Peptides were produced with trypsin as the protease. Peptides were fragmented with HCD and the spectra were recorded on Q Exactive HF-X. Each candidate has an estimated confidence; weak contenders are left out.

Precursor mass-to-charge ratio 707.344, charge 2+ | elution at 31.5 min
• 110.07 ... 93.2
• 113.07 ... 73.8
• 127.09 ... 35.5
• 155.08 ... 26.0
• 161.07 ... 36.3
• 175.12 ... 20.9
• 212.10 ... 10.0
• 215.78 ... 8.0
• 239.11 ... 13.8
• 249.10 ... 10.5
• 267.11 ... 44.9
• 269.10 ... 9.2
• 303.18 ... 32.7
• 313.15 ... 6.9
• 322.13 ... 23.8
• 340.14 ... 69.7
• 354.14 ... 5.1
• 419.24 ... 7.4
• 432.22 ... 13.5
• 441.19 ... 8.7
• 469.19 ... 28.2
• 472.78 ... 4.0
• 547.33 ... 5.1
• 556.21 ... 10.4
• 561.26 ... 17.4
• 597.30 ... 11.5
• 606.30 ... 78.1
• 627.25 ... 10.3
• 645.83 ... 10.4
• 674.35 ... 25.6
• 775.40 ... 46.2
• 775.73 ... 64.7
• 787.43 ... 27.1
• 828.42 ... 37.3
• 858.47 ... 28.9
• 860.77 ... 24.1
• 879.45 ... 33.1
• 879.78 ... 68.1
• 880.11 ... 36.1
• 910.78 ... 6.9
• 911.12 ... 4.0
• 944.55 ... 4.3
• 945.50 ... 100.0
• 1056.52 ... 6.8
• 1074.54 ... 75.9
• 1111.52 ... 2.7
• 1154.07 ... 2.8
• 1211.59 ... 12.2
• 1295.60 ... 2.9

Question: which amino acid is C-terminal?
Arginine, written R.

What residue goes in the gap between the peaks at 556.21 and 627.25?
Spacing 71.04 -> alanine (A), residue mass 71.04.

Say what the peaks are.
y1 +R 175.12 | y2 +Q 303.18 | y3 +E 432.22 | y4 +E 561.26 | y5 +L 674.35 | y6 +L 787.43 | y7 +A 858.47 | y8 +S 945.50 | y9 +E 1074.54 | y10 +H 1211.59 | y10++ 606.30 | b3 +AMH 340.14 | b4 +E 469.19 | b5 +S 556.21 | b6 +A 627.25 | y10-H2O++ 597.30 | b3-H2O 322.13 | a4 441.19 | HE-CO internal 239.11 | HE-H2O internal 249.10 | HE internal 267.11 | HES internal 354.14 | H immonium 110.07

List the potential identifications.
AMHESALLEEQR
P(correct): 0.99
Lower-ranked matches: n/a

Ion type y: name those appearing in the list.
y1, y2, y3, y4, y5, y6, y7, y8, y9 and y10.

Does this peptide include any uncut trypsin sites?
There are none.